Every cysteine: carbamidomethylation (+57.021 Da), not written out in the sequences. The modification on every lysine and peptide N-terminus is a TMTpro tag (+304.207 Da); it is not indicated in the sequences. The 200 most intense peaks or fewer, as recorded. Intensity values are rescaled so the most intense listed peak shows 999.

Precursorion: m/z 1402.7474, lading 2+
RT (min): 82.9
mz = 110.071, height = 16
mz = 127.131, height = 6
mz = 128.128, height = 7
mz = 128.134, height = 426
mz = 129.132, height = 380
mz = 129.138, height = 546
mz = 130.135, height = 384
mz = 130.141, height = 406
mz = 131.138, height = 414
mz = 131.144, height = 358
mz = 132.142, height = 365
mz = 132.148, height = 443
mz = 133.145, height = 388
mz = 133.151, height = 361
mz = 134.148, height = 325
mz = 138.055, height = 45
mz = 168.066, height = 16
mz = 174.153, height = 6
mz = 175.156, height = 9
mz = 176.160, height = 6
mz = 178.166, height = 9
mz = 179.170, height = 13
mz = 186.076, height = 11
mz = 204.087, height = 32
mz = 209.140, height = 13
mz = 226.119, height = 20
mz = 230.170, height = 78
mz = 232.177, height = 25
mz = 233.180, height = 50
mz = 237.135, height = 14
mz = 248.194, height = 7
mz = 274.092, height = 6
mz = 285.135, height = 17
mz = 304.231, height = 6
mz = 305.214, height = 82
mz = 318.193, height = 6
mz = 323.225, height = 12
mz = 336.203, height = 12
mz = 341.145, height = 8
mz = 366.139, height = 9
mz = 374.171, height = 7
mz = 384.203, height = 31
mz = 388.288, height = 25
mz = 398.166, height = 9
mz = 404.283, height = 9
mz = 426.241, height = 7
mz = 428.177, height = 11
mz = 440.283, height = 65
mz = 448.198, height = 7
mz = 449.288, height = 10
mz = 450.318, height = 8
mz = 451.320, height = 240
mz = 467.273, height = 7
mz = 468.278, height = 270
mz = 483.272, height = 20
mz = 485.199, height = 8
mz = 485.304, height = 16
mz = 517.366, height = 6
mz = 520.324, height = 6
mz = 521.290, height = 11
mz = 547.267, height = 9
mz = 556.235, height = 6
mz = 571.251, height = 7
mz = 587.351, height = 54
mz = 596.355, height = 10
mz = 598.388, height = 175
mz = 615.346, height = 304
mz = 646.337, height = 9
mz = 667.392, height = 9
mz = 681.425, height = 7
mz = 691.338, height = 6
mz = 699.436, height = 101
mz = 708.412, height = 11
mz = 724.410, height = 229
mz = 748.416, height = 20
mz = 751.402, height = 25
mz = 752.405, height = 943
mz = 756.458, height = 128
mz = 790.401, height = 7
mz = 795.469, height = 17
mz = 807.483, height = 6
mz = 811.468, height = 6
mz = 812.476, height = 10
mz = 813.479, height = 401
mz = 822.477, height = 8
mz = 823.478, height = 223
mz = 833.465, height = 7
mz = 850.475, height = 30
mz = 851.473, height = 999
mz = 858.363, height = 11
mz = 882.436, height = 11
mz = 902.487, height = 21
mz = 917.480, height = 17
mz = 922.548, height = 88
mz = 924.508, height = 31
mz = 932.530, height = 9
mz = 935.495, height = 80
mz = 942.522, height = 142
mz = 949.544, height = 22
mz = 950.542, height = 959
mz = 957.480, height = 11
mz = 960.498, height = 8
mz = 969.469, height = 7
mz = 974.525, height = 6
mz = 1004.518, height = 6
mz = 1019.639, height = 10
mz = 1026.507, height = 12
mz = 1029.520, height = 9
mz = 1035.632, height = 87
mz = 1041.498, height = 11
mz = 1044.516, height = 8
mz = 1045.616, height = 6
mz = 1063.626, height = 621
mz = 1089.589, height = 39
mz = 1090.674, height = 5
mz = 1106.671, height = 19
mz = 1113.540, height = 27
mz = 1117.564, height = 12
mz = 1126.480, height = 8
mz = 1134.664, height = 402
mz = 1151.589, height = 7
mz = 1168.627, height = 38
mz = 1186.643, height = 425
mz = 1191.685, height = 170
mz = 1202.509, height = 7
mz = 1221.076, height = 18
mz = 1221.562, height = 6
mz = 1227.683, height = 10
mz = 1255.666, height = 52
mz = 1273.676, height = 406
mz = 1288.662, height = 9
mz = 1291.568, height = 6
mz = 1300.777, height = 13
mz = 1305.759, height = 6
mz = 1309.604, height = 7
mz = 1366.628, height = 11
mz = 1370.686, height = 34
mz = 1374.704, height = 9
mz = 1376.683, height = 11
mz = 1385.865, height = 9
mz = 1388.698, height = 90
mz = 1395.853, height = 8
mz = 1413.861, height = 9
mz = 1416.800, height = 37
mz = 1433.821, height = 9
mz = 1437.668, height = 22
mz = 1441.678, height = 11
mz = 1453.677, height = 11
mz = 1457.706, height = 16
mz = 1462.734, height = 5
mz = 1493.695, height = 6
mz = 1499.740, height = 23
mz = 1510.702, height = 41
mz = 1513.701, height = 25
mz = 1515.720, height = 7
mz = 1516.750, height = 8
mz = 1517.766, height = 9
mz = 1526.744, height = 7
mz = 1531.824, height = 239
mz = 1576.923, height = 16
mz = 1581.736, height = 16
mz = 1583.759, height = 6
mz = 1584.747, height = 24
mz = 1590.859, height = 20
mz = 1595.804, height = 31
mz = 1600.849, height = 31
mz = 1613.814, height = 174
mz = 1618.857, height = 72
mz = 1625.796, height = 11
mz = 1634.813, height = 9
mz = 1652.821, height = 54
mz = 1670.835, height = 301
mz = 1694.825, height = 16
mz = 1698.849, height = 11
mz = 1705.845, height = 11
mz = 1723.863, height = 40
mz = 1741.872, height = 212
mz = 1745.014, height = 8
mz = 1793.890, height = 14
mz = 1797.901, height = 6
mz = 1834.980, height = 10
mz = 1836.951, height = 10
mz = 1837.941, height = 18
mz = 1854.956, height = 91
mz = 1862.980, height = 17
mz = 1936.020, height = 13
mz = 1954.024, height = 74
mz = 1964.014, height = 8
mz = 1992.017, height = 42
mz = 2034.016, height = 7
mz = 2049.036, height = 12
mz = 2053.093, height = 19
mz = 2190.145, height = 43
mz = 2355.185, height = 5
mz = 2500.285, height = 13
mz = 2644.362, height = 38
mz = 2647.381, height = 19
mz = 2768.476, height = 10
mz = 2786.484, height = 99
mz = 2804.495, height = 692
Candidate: YFHVVIAGPQDSPFEGGTFK (prob. 99%)
PTMs: only the fixed ones
Chemical formula: C120[13C]14H196N26[15N]4O35
Bond coverage: 19 of 19
Measured neutral mass: 2803.480 Da
Fragment annotation:
110.07: immonium H
127.13: tag reporter
128.13: tag reporter
128.13: tag reporter
129.13: tag reporter
129.14: tag reporter
130.14: tag reporter
130.14: tag reporter
131.14: tag reporter
131.14: tag reporter
132.14: tag reporter
132.15: tag reporter
133.15: tag reporter
133.15: tag reporter
134.15: tag reporter
209.14: internal-HV-CO
226.12: internal-PQ
237.14: internal-HV
285.14: internal-FH
305.21: tag ion
336.20: internal-HVV
341.15: internal-PQD
374.17: internal-PFE
384.20: internal-FHV
398.17: internal-GPQD
428.18: internal-PQDS
440.28: a1
449.29: internal-HVVI
451.32: y1
468.28: b1
483.27: internal-FHVV
587.35: a2
598.39: y2
615.35: b2
681.43: y3-H2O
699.44: y3
724.41: a3
752.41: b3
756.46: y4
795.47: y5-H2O
813.48: y5
823.48: a4
833.47: b4-H2O
851.47: b4
922.55: a5
924.51: y6-H2O
932.53: b5-H2O
942.52: y6
950.54: b5
1035.63: a6
1045.62: b6-H2O
1063.63: b6
1089.59: y7
1106.67: a7
1134.66: b7
1168.63: y8-H2O
1186.64: y8
1191.69: b8
1255.67: y9-H2O
1273.68: y9
1370.69: y10-H2O
1388.70: y10
1416.80: b10
1499.74: y11-NH3
1516.75: y11
1517.77: y11 isotope
1531.82: b11
1590.86: a12
1595.80: y12-H2O
1600.85: b12-H2O
1613.81: y12
1618.86: b12
1652.82: y13-H2O
1670.84: y13
1723.86: y14-H2O
1741.87: y14
1834.98: a14
1836.95: y15-H2O
1837.94: y15-NH3
1854.96: y15
1862.98: b14
1936.02: y16-H2O
1954.02: y16
1964.01: a15
1992.02: b15
2049.04: b16
2053.09: y17
2190.15: y18
2804.50: precursor

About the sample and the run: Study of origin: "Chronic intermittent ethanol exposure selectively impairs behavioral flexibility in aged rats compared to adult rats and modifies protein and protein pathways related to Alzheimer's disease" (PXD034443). Organism of origin: Rattus norvegicus. Recorded for this sample: material: hippocampus; time: aged (70 weeks old at start); tmt mix: ethanol gavage and water gavage rats; fraction: 12. Proteolysis: trypsin. Mass spectrometer: Q Exactive HF.